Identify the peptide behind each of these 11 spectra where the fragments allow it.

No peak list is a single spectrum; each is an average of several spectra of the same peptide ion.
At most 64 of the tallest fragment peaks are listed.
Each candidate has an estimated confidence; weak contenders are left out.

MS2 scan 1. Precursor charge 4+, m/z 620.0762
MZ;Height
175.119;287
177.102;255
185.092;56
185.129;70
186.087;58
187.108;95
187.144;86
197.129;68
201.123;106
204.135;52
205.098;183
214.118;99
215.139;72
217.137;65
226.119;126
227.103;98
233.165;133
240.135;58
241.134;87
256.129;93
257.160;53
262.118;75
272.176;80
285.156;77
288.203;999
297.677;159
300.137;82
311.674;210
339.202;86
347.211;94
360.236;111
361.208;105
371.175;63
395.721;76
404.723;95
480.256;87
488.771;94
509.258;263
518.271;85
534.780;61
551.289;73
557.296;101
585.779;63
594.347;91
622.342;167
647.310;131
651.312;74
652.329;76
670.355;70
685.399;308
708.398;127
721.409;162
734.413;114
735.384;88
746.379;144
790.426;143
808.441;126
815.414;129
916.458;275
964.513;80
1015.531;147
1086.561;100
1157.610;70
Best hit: GGRTHLVSPAMAAAAAVTGHFADIR 99%
Fragment assignments: y1 175.119, y2 288.203, y7 815.414, y8 916.458, y9 1015.531, y10 1086.561, y11 1157.610, b5 509.258, b6 622.342, b6 2+ 311.674, b7 721.409, b7 2+ 361.208, b8 808.441, b8 2+ 404.723, b10 2+ 488.771, y10-H2O 2+ 534.780, b8-H2O 790.426, b8-H2O 2+ 395.721, b10-NH3 2+ 480.256, b14-NH3 2+ 652.329, a6 594.347, SP internal 185.092, VS internal 187.108, VT internal 201.123, AAA internal 214.118, SPA internal 256.129, AAAA internal 285.156, PAM internal 300.137, PAMA internal 371.175

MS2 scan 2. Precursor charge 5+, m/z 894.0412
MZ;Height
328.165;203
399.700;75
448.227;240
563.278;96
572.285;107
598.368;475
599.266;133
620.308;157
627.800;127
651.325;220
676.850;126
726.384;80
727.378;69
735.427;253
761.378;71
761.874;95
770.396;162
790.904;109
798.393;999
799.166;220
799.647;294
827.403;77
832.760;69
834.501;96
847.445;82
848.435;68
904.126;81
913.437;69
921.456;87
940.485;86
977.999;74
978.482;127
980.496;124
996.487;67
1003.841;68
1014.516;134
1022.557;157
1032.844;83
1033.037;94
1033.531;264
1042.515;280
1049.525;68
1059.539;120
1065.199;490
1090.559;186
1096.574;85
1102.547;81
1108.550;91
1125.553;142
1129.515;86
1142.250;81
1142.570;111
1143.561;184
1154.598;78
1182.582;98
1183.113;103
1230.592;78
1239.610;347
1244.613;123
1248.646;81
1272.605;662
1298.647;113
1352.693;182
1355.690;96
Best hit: FR[Deamidated]PSYFPFTEPSAEVN[Deamidated]VMGKN[Deamidated]GKWLEVLGC[Carbamidomethyl]GMVHPNVLR 99%
Fragment assignments: y5 598.368, y6 735.427, y7 834.501, y9 1022.557, y10 1182.582, y11 1239.610, y11 2+ 620.308, y12 1352.693, y12 2+ 676.850, y13 2+ 726.384, y14 2+ 790.904, y15 2+ 847.445, y16 2+ 940.485, y18 2+ 1033.037, y19 2+ 1090.559, y19 3+ 727.378, y20 2+ 1154.598, y21 2+ 1183.113, y22 2+ 1248.646, y22 3+ 832.760, y24 2+ 1355.690, y24 3+ 904.126, y27 3+ 1003.841, y28 3+ 1032.844, y29 3+ 1065.199, VHPN internal 448.227, PSAEVN[Deamidated] internal 599.266

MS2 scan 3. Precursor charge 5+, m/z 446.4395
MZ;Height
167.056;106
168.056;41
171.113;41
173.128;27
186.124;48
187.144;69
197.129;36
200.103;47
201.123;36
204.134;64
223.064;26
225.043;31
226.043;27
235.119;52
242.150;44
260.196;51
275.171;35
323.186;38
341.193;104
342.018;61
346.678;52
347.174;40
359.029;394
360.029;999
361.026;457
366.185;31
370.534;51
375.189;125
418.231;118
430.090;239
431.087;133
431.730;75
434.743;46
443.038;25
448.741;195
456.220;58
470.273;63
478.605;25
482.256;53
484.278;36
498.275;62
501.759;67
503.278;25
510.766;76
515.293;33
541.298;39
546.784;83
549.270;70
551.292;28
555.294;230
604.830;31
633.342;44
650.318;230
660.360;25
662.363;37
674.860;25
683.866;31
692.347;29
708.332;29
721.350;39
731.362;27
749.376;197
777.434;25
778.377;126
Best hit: FERTKPHVNVGTIGHVDHGK 99%
Fragment assignments: y2 204.134, y3 341.193, y4 456.220, y5 555.294, y6 692.347, y6 2+ 346.678, y7 749.376, y7 2+ 375.189, y8 2+ 431.730, y9 2+ 482.256, y10 2+ 510.766, b5 662.363, b7 2+ 448.741, b8 2+ 498.275, b9 3+ 370.534, b10 2+ 604.830, b11 2+ 633.342, b12 2+ 683.866, y2-H2O 186.124, y3-H2O 323.186, y7-H2O 731.362, y7-H2O 2+ 366.185, y10-H2O 2+ 501.759, y11-H2O 2+ 551.292, b9-NH3 2+ 546.784, b12-H2O 2+ 674.860, parent-NH3 5+ 443.038, ERTK internal 515.293, y6 2+ 13C 347.174

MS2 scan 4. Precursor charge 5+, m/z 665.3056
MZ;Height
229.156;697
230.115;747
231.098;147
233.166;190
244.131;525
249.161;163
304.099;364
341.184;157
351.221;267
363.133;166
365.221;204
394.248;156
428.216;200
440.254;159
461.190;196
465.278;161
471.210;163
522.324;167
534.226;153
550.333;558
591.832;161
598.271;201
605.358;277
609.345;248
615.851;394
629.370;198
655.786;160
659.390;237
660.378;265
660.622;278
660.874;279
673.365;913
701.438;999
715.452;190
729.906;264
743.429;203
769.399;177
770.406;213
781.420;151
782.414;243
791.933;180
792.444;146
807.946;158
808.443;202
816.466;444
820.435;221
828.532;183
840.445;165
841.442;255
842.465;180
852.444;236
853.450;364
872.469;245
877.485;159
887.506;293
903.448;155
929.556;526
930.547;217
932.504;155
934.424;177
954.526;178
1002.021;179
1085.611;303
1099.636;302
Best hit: GGDGNYGYNAATEEYGNMIDMGILDPTKVTR 90%
Fragment assignments: y6 701.438, y6 2+ 351.221, y7 816.466, y8 929.556, y8 2+ 465.278, y10 1099.636, y10 2+ 550.333, y11 2+ 615.851, y12 2+ 673.365, y13 2+ 729.906, y15 2+ 852.444, AAT internal 244.131, DMG internal 304.099, y8 13C 930.547

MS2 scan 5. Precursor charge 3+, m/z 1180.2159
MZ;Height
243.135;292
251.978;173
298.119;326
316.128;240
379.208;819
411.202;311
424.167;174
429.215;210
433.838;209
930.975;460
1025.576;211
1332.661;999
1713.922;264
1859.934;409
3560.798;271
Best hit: EWLEC[Carbamidomethyl]SAGQFNQIDPN[Deamidated]STKPQSLINWDGFR 45%; else EWLEC[Carbamidomethyl]SAGQFN[Deamidated]QIDPNSTKPQSLINWDGFR 15%
Too few site-determining ions to place the modification firmly.
Fragment assignments, assuming the first: y3 379.208, y11 1332.661, y16 2+ 930.975, b2 316.128, b3 429.215, b2-H2O 298.119, b3-H2O 411.202, LE internal 243.135

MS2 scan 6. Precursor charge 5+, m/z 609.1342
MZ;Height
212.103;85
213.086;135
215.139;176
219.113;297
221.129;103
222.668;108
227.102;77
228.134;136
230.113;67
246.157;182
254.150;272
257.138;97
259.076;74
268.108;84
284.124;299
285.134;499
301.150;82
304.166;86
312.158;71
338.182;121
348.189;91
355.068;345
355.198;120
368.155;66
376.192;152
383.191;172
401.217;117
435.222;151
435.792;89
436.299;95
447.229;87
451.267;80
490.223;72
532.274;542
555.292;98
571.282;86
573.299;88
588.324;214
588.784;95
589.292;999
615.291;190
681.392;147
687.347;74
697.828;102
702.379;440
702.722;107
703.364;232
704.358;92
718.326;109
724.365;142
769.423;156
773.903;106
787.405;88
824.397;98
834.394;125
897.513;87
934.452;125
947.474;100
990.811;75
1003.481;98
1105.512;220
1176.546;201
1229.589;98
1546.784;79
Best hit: FHGQTVLHGIDLEVKPGEVVAIIGPSGSGK 90%
Fragment assignments: y4 348.189, y5 435.222, y6 532.274, y7 589.292, y8 702.379, b2 285.134, b13 2+ 724.365, b14 1546.784, b14 2+ 773.903, b4-NH3 2+ 227.102, a2 257.138, PGE internal 284.124, IGPS internal 355.198, PGEV internal 383.191, TVLH internal 451.267

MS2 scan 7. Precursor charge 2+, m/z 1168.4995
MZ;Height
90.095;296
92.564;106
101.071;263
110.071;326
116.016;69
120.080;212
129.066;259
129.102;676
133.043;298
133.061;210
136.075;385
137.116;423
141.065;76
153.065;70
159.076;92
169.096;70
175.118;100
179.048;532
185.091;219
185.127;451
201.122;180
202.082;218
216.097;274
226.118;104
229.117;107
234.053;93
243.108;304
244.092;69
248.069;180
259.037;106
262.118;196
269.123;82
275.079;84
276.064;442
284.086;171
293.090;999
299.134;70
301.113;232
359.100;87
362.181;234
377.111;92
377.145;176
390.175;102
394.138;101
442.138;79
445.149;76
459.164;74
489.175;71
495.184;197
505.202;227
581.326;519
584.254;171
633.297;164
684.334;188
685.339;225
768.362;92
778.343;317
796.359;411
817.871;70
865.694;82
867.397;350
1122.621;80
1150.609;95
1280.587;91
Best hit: GANFDKYAGQDIVSNASCTTNC[Carbamidomethyl] 99%
Fragment assignments: y1 179.048, y2 293.090, y3 394.138, y4 495.184, b2 129.066, b3 243.108, b4 390.175, b5 505.202, b6 633.297, b7 796.359, b8 867.397, b11 2+ 584.254, b12 1280.587, y2-H2O 275.079, y2-NH3 276.064, y3-NH3 377.111, b7-H2O 778.343, b16-NH3 2+ 817.871, a2 101.071, a4 362.181, a7 768.362, AS-H2O internal 141.065, AS internal 159.076, DI-CO internal 201.122, SN internal 202.082, TN internal 216.097, DI internal 229.117, QD internal 244.092, NF internal 262.118, GQD internal 301.113, NFD internal 377.145, imm(F) 120.080, imm(C(cam)) 133.043, imm(Y) 136.075

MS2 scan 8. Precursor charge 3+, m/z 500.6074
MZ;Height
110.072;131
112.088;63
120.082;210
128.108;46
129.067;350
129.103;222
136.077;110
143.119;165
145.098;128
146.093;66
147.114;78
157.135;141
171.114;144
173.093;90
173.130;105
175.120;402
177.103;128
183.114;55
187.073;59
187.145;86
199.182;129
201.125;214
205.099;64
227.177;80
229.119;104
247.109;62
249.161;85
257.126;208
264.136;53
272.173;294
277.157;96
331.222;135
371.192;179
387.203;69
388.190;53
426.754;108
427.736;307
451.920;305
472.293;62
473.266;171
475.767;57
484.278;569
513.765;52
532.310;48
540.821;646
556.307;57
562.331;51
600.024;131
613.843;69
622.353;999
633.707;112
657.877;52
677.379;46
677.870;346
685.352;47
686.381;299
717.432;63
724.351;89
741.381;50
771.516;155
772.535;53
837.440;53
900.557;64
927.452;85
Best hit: GAQYIIIGHSERR 99%
Fragment assignments: y1 175.120, y2 331.222, y6 741.381, y6 2+ 371.192, y7 2+ 427.736, y8 2+ 484.278, y9 2+ 540.821, y10 2+ 622.353, y11 2+ 686.381, b2 129.067, b3 257.126, y6-NH3 724.351, y7-NH3 837.440, y8-NH3 2+ 475.767, y9-NH3 2+ 532.310, y10-NH3 2+ 613.843, y11-H2O 2+ 677.379, y11-NH3 2+ 677.870, IG-CO internal 143.119, IG internal 171.114, II-CO internal 199.182, II internal 227.177, YI-CO internal 249.161, YI internal 277.157, imm(H) 110.072, imm(R-NH3) 112.088, imm(Y) 136.077

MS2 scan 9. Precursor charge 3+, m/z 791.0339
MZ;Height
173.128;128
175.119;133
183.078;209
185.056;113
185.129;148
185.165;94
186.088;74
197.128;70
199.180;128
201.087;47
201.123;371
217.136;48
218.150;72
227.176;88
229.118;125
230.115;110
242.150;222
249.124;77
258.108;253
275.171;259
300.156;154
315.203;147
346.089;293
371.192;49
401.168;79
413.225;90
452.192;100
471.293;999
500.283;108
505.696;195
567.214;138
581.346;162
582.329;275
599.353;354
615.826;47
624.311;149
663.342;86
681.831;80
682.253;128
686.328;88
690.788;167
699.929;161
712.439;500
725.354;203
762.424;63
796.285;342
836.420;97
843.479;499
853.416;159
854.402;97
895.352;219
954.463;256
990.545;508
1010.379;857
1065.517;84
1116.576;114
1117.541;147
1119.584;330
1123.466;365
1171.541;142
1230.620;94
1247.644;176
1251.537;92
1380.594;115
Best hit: GGEHADN[Deamidated]NVDIQ[Deamidated]EFMIQPVGAK 85%; else GGEHADNN[Deamidated]VDIQ[Deamidated]EFMIQPVGAK 15%
Too few site-determining ions to place the modification firmly.
Fragment assignments, assuming the first: y2 218.150, y3 275.171, y5 471.293, y6 599.353, y7 712.439, y8 843.479, y9 990.545, y10 1119.584, b5 452.192, b6 567.214, b7 682.253, b8 796.285, b9 895.352, b10 1010.379, b10 2+ 505.696, b11 1123.466, y2-NH3 201.123, y6-NH3 582.329, y11-H2O 1230.620, y15-H2O 2+ 836.420, PV internal 197.128, DI internal 229.118, IQ internal 242.150

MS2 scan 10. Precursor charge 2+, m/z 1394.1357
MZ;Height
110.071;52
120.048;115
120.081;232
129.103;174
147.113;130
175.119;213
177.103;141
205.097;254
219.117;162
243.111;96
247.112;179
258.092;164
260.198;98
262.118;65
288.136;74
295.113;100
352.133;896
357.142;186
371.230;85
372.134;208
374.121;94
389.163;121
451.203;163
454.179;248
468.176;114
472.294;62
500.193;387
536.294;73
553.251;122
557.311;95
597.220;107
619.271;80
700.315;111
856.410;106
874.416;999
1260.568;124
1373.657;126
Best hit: GFM[Oxidation]VLGFPC[Carbamidomethyl]NQFLEQEPGSDEEIK 90%
Fragment assignments: y1 147.113, y2 260.198, y8 874.416, y11 1260.568, y12 1373.657, b2 205.097, b3 352.133, b4 451.203, y1-H2O 129.103, y3-H2O 371.230, y8-H2O 856.410, b3-CH4SO 288.136, b6-CH4SO 557.311, a2 177.103, M[Oxidation]V-CO internal 219.117, NQ internal 243.111, M[Oxidation]V internal 247.112, PC[Carbamidomethyl] internal 258.092, FM[Oxidation] internal 295.113, PGSD internal 357.142, PC[Carbamidomethyl]N internal 372.134, DEE internal 374.121, PC[Carbamidomethyl]NQ internal 500.193, imm(F) 120.081

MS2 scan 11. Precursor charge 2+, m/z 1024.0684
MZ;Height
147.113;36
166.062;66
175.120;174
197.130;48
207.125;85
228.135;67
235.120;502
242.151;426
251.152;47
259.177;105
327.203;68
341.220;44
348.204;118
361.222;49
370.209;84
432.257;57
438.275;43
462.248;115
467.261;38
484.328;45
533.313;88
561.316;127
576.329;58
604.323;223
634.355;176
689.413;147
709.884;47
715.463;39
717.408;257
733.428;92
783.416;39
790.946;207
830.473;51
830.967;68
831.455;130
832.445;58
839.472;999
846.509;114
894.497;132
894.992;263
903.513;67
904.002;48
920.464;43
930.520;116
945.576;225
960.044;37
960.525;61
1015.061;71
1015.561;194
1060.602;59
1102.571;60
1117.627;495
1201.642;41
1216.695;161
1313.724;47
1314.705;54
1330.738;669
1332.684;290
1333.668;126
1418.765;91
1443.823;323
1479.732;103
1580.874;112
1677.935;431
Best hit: GAIQPHINVGDVLVTTASVR 99%
Fragment assignments: y1 175.120, y3 361.222, y4 432.257, y6 634.355, y7 733.428, y8 846.509, y9 945.576, y10 1060.602, y11 1117.627, y12 1216.695, y13 1330.738, y14 1443.823, y15 1580.874, y15 2+ 790.946, y16 1677.935, y16 2+ 839.472, y18 2+ 960.044, b3 242.151, b4 370.209, b5 467.261, b6 604.323, b7 717.408, b8 831.455, b9 930.520, b11 1102.571, b12 1201.642, y13-NH3 1313.724, y16-H2O 2+ 830.473, y17-H2O 2+ 894.497, y17-NH3 2+ 894.992, a6 576.329, a7 689.413, parent-H2O 2+ 1015.061, parent-NH3 2+ 1015.561, PH-CO internal 207.125, IN internal 228.135, PH internal 235.120, HI internal 251.152, INV internal 327.203, PHI internal 348.204, PHIN internal 462.248, PHINV internal 561.316, y16-H2O 2+ 13C 830.967, b8 13C 832.445, y13-NH3 13C 1314.705

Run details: The sample derives from Escherichia coli. Fragmentation: HCD.